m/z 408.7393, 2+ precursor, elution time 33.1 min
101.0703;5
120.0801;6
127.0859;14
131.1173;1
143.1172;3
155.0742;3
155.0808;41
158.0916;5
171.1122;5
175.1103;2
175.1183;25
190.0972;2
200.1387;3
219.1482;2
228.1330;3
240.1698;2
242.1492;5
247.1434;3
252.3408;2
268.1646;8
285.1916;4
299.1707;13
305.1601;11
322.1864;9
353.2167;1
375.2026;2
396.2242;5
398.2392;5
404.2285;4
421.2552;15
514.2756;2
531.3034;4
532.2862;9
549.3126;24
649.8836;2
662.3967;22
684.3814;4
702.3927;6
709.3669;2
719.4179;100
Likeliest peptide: PGLQVFR
ID confidence: near certain, 99%
Mods: none | Monoisotopic mass: 815.4654 Da | Share of listed intensity explained: 94% | Cleavages seen: 6 of 6 | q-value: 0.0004 | Protein match: Uncharacterized protein (Fjoh_0585, A5FME8) | Location: 110-116 | Protein's organism: Flavobacterium johnsoniae | Precursor neutral mass: 815.464 Da | Peptide ends: one end was not made by the enzyme | Residues the ladder does not order: none
Labelled peaks:
m/z 101.07: imm(Q)
m/z 120.08: imm(F)
m/z 127.09: a_2
m/z 143.12: internal GL-CO
m/z 155.08: b_2
m/z 158.09: y_1-NH3
m/z 171.11: internal GL
m/z 175.12: y_1
m/z 200.14: internal QV-CO
m/z 219.15: internal VF-CO
m/z 228.13: internal QV
m/z 240.17: a_3
m/z 242.15: internal LQ
m/z 247.14: internal VF
m/z 268.16: b_3
m/z 299.17: internal GLQ
m/z 305.16: y_2-NH3
m/z 322.19: y_2
m/z 375.20: internal QVF
m/z 396.22: b_4
m/z 398.24: internal GLQV
m/z 404.23: y_3-NH3
m/z 421.26: y_3
m/z 531.30: y_4-H2O
m/z 532.29: y_4-NH3
m/z 549.31: y_4
m/z 662.40: y_5
m/z 702.39: y_6-NH3
m/z 719.42: y_6

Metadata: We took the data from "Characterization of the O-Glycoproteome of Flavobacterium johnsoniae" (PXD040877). The sample was taken from Flavobacterium johnsoniae UW101. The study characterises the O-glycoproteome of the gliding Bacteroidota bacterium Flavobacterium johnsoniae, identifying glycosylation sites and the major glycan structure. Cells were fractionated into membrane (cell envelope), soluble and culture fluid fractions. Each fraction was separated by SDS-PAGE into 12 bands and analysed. Sample details: strain: UW101; extract: SDS-PAGE gel bands, trypsin digest. Protease used: trypsin. What were the spectra measured on? Orbitrap Fusion Lumos.